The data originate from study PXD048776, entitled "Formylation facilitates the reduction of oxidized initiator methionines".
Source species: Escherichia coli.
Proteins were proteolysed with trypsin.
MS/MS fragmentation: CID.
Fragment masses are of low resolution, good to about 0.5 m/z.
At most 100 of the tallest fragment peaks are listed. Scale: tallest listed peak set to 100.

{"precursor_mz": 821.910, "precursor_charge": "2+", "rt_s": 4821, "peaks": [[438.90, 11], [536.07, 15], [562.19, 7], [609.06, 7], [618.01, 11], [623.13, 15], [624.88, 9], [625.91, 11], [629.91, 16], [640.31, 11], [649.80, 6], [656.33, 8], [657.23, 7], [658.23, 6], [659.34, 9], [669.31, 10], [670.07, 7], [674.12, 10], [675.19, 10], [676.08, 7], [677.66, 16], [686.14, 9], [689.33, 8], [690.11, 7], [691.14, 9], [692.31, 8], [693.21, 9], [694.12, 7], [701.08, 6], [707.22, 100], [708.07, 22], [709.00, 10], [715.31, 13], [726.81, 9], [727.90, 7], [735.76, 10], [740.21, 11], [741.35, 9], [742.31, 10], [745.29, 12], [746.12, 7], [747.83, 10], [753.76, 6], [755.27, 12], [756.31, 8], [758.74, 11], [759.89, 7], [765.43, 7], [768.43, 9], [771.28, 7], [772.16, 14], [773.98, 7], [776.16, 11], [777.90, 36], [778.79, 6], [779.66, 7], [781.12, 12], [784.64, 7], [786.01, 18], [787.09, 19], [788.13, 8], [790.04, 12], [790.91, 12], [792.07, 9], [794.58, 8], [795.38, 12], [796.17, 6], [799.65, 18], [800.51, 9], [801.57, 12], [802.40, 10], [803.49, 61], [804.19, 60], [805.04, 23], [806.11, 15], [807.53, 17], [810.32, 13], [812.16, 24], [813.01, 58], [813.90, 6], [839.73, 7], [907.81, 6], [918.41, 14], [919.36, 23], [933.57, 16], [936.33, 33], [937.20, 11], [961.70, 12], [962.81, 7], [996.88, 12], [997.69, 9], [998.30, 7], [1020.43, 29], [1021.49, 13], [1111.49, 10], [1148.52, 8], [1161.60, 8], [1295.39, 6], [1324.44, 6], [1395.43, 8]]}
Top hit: SPM(diox)FQSLLPQYATK (confidence 85%)
PTMs: dioxidation on M3
Elemental formula: C74H115N17O23S
Theoretical neutral mass: 1641.8072 Da
Intensity explained: 28%
Bond coverage: 7 of 13
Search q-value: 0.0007
Source protein: Sorbitol-6-phosphate 2-dehydrogenase (srlD, P05707)
Protein's organism: Escherichia coli
Neutral mass: 1641.805 Da
Fragment matches: [(623.13, "b5"), (689.33, "y6-H2O"), (693.21, "b6-NH3"), (707.22, "y6"), (708.07, "y6 13C"), (813.01, "parent-H2O²⁺"), (918.41, "b8-H2O"), (919.36, "b8-NH3"), (933.57, "y8"), (936.33, "b8"), (937.20, "b8 13C"), (1020.43, "y9"), (1021.49, "y9 13C"), (1148.52, "y10"), (1161.60, "b10"), (1324.44, "b11"), (1395.43, "b12")]